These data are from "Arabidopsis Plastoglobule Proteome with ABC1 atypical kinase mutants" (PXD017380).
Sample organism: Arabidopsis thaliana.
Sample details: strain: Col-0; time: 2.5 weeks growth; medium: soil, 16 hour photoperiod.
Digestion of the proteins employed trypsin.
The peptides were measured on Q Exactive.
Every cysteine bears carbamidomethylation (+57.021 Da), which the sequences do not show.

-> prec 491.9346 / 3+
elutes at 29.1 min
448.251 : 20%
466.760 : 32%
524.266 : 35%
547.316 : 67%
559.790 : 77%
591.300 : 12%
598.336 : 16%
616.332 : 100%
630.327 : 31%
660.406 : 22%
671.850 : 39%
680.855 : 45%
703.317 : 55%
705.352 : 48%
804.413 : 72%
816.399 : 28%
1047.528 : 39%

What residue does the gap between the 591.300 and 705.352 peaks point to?
The distance between the peaks is 114.052, which fits the residue mass of asparagine (N), 114.043.

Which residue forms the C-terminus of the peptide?
Lysine [K].

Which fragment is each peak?
466.760 [y8 2+], 524.266 [y9 2+], 559.790 [y10 2+], 591.300 [y5], 616.332 [y11 2+], 671.850 [y12-H2O 2+], 680.855 [y12 2+], 705.352 [y6], 804.413 [y7], 1047.528 [y9]

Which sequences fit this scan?
LELADKVNVEESK (confidence 99%)

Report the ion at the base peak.
m/z 616.332, ion y11 2+, the last 11 residues (LADKVNVEESK), charge 2+.

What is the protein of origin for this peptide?
Co-chaperone protein p23-1 (P23-1, Q8L7U4), residues 55 to 67; number of other genes with the same peptide: 3.

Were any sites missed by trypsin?
1 (after K6).